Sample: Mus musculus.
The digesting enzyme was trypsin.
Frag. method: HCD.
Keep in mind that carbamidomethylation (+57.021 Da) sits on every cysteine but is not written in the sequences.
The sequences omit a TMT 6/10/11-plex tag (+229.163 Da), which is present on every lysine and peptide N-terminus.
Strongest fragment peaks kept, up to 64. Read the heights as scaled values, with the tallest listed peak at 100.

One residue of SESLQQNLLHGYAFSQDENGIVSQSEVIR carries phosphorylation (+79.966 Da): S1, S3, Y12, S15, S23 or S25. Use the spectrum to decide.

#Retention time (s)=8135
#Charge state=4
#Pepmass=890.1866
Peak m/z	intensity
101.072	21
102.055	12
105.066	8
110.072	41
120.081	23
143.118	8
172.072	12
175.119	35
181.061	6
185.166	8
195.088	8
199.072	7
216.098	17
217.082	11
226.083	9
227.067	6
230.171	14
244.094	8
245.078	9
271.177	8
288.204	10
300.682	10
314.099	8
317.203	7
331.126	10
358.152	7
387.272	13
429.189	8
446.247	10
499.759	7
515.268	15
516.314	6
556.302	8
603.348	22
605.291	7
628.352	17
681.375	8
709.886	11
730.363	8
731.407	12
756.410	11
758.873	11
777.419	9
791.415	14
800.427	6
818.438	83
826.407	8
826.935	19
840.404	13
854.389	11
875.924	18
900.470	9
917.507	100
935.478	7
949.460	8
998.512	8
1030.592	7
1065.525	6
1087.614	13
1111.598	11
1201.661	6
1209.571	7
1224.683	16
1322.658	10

S3 bears the modification, and the peptide is SES(+79.97)LQQNLLHGYAFSQDENGIVSQSEVIR. On the basis of b1 at 317.203 and b2 at 446.247, the site that fits is S3, not S1. Take b11²⁺ at 758.873, b5 at 854.389 and b9 at 1322.658: this evidence fits S3 and not Y12. Supporting ion data: b11²⁺ at 758.873, b12²⁺ at 840.404 and b13²⁺ at 875.924. Fit: S3, not S15.

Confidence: high, 99%
Ion assignments: 175.119: y1, 288.204: y2, 387.272: y3, 516.314: y4, 603.348: y5, 731.407: y6, 818.438: y7, 917.507: y8, 1030.592: y9, 1087.614: y10, 1201.661: y11, 317.203: b1, 446.247: b2, 854.389: b5, 1209.571: b8, 1322.658: b9, 730.363: b10²⁺, 758.873: b11²⁺, 840.404: b12²⁺, 875.924: b13²⁺, 949.460: b14²⁺, 271.177: y2-NH3, 800.427: y7-H2O, 515.268: b3-H3PO4, 628.352: b4-H3PO4, 756.410: b5-H3PO4, 998.512: b7-H3PO4, 1111.598: b8-H3PO4, 1224.683: b9-H3PO4, 681.375: b10-H3PO4²⁺, 709.886: b11-H3PO4²⁺, 791.415: b12-H3PO4²⁺, 826.935: b13-H3PO4²⁺, 1065.525: b17-H3PO4²⁺, 172.072: int. NG, 195.088: int. HG, 199.072: int. SE-H2O, 216.098: int. SQ, 217.082: int. SE, 227.067: int. DE-H2O, 244.094: int. QD, 245.078: int. DE, 331.126: int. SQD, 358.152: int. HGY, 429.189: int. HGYA, 101.072: immonium Q, 102.055: immonium E, 110.072: immonium H, 120.081: immonium F, 230.171: tag ion